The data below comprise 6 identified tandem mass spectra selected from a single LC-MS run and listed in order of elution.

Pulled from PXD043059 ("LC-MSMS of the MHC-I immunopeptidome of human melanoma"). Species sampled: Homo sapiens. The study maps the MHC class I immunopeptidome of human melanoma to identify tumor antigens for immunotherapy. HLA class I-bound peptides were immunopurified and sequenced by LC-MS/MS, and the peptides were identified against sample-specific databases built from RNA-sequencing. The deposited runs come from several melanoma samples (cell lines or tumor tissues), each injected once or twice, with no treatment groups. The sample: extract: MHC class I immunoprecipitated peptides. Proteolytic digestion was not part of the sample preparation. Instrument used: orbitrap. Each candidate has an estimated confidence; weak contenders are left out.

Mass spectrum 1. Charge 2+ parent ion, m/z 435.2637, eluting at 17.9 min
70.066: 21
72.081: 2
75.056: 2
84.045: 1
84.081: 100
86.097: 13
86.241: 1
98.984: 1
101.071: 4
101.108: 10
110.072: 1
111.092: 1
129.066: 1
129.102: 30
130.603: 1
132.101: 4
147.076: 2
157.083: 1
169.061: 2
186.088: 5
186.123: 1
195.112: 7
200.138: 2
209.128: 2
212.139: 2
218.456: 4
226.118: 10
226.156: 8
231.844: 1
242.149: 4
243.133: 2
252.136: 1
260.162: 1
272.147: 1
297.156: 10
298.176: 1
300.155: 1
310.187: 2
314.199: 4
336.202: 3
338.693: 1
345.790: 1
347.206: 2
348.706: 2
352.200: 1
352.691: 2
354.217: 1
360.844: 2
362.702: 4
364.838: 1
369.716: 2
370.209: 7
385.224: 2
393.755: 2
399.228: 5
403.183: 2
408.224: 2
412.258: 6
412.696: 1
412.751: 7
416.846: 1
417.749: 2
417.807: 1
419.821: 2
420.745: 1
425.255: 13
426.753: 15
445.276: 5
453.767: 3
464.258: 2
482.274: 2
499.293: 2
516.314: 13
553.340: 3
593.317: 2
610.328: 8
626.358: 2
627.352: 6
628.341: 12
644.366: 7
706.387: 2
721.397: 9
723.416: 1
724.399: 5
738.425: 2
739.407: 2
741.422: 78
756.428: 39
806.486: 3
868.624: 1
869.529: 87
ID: KPQAKGQL - very strong, 99%
Chemical formula: C38H68N12O11 | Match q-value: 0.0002
Fragment ions:
immonium P 70.07
immonium Q-NH3 84.05
immonium K-NH3 84.08
immonium L/I 86.10
immonium Q 101.07
a(1) 101.11
y(1) 132.10
b(2)-NH3 209.13
b(2) 226.16
y(2)-H2O 242.15
y(2)-NH3 243.13
y(2) 260.16
int(PQA) 297.16
y(3)-NH3 300.16
b(3)-H2O 336.20
b(3) 354.22
y(7)-NH3++ 362.70
b(7)++ 369.72
b(4)-NH3 408.22
b(4) 425.26
p-NH3++ 426.75
y(4) 445.28
int(PQAKG) 482.27
y(5)-NH3 499.29
y(5) 516.31
b(5) 553.34
int(PQAKGQ) 610.33
y(6)-NH3 627.35
y(6) 644.37
b(7)-NH3 721.40
y(7)-NH3 724.40
b(7) 738.43
y(7) 741.42

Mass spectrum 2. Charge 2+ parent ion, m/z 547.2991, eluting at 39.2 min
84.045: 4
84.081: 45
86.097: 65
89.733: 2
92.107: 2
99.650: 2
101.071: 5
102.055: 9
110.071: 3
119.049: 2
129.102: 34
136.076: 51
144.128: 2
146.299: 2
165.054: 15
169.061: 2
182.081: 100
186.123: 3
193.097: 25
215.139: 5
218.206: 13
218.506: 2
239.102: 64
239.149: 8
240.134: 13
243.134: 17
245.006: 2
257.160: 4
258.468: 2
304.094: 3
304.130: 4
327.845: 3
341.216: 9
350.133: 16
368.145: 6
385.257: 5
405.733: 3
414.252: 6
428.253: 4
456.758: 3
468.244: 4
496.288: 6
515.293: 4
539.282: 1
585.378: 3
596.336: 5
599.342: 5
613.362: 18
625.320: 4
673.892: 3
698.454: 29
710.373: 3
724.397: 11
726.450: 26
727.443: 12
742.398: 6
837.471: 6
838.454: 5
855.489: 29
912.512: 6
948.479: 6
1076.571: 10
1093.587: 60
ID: KQKEVIEGY - very strong, 99%
Chemical formula: C49H80N12O16 | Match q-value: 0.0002
Fragment ions:
immonium E-H2O 84.05
immonium K-NH3 84.08
immonium L/I 86.10
immonium Q 101.07
immonium E 102.06
immonium Y 136.08
y(1) 182.08
int(IE-CO) 215.14
y(2) 239.10
b(2)-H2O 239.15
b(2)-NH3 240.13
int(IE) 243.13
b(2) 257.16
y(3)-H2O 350.13
y(3) 368.15
b(3) 385.26
b(7)++ 428.25
b(8)++ 456.76
b(4)-H2O 496.29
b(5)-NH3 596.34
b(5) 613.36
a(6) 698.45
b(6) 726.45
b(7) 855.49
b(8) 912.51
p 1093.59

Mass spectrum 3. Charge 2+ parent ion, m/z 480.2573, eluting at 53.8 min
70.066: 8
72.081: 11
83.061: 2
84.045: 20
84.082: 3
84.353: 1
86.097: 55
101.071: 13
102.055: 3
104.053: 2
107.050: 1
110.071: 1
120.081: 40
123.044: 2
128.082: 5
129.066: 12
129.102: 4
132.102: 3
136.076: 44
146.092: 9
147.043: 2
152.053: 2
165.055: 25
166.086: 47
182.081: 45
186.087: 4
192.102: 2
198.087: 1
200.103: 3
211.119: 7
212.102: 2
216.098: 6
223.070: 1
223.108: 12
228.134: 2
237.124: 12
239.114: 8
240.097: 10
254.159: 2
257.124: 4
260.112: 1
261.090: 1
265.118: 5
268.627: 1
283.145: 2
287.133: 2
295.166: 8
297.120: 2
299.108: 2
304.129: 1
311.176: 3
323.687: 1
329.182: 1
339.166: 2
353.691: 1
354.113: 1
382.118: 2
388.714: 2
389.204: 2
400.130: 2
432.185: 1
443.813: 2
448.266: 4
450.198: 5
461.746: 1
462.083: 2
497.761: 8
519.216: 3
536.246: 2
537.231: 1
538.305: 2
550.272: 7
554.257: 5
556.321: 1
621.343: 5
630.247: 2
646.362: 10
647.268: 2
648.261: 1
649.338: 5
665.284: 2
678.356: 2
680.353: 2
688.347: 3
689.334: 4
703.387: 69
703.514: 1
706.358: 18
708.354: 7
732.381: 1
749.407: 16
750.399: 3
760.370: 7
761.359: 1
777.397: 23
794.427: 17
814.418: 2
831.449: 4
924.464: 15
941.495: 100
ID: QQGPRVGAF - very strong, 98%
Chemical formula: C42H66N14O12 | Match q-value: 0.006
Fragment ions:
immonium P 70.07
immonium V 72.08
immonium Q-NH3 84.05
a(1) 101.07
immonium F 120.08
y(1) 166.09
int(VGA) 228.13
y(2) 237.12
b(2)-H2O 239.11
b(2)-NH3 240.10
b(2) 257.12
b(3)-NH3 297.12
y(6)++ 323.69
b(8)-H2O++ 388.71
b(8)-NH3++ 389.20
b(5)-NH3 550.27
y(6) 646.36
b(6)-NH3 649.34
y(7) 703.39
b(7)-NH3 706.36
b(8)-NH3 777.40
b(8) 794.43
y(8)-NH3 814.42
y(8) 831.45

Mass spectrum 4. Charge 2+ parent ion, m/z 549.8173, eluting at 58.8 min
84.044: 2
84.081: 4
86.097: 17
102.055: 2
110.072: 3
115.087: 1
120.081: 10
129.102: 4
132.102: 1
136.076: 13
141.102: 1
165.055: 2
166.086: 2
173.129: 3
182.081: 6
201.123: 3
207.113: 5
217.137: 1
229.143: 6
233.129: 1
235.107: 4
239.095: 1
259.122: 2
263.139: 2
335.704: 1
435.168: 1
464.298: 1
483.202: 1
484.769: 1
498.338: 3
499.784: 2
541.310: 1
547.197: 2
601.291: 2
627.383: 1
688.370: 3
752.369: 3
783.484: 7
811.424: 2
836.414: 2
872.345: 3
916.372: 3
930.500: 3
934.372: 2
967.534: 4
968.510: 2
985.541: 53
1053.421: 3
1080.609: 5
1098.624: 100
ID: LSDREPLRL - very strong, 99%
Chemical formula: C47H83N15O15 | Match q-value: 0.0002
Fragment ions:
immonium E-H2O 84.04
immonium L/I 86.10
immonium E 102.06
y(1) 132.10
a(2) 173.13
b(2) 201.12
y(4) 498.34
b(5) 601.29
y(5) 627.38
y(6) 783.48
b(7) 811.42
b(8) 967.53
y(8)-NH3 968.51
y(8) 985.54
p 1098.62

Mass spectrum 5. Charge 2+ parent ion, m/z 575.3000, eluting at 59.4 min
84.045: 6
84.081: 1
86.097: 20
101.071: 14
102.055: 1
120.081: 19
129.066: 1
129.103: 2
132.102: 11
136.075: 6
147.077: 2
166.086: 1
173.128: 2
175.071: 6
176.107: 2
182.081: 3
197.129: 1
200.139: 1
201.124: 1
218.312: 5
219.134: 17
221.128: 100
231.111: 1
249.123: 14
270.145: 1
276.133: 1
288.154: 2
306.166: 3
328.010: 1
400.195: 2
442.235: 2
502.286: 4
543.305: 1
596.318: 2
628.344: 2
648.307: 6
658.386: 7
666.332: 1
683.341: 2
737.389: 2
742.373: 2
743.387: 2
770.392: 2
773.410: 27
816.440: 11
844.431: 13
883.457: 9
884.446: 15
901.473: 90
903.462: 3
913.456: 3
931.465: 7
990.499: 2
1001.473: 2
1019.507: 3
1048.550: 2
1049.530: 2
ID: TFQDRPVSSL - very strong, 99%
Chemical formula: C50H80N14O17 | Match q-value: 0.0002
Fragment ions:
immonium Q-NH3 84.05
immonium L/I 86.10
immonium Q 101.07
immonium F 120.08
y(1) 132.10
int(SS-CO) 147.08
int(SS) 175.07
int(PV) 197.13
y(2)-H2O 201.12
y(2) 219.13
a(2) 221.13
b(2)-H2O 231.11
b(2) 249.12
int(FQ) 276.13
y(3)-H2O 288.15
y(3) 306.17
int(QDR) 400.20
y(8)-H2O++ 442.24
y(5) 502.29
b(5) 648.31
y(6) 658.39
y(7) 773.41
a(7) 816.44
b(7) 844.43
y(8)-H2O 883.46
y(8)-NH3 884.45
y(8) 901.47
a(8) 903.46
b(8)-H2O 913.46
b(8) 931.47
b(9)-NH3 1001.47

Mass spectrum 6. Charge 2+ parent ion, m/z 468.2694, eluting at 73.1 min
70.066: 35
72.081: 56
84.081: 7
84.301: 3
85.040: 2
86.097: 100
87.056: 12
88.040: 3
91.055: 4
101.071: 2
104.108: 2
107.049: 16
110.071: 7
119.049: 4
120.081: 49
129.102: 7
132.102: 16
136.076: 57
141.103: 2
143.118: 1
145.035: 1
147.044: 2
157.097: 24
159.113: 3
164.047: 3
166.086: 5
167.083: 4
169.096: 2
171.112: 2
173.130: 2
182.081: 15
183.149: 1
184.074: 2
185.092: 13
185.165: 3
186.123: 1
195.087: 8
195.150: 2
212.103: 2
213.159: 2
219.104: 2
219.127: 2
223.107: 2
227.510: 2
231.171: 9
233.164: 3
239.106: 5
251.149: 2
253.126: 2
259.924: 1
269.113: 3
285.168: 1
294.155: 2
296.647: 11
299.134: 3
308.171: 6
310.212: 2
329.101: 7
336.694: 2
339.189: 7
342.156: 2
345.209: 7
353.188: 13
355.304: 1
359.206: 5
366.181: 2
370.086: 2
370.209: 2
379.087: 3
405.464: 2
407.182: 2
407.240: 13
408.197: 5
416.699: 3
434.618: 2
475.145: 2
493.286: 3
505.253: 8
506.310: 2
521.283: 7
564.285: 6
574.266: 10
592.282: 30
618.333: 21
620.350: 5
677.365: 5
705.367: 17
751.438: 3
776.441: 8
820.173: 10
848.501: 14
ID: SPNVGHLVL - very strong, 99%
Chemical formula: C42H70N12O12 | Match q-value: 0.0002
Fragment ions:
immonium P 70.07
immonium V 72.08
immonium L/I 86.10
immonium N 87.06
immonium H 110.07
y(1) 132.10
a(2) 157.10
b(2)-H2O 167.08
b(2) 185.09
int(GH) 195.09
int(PN) 212.10
y(2)-H2O 213.16
y(2) 231.17
int(HL) 251.15
int(VGH) 294.16
b(6)++ 296.65
b(3) 299.13
int(GHL) 308.17
b(7)++ 353.19
int(VGHL) 407.24
int(NVGH) 408.20
int(PNVGH) 505.25
a(6) 564.29
b(6)-H2O 574.27
b(6) 592.28
int(PNVGHL) 618.33
b(7) 705.37
y(7) 751.44
y(8) 848.50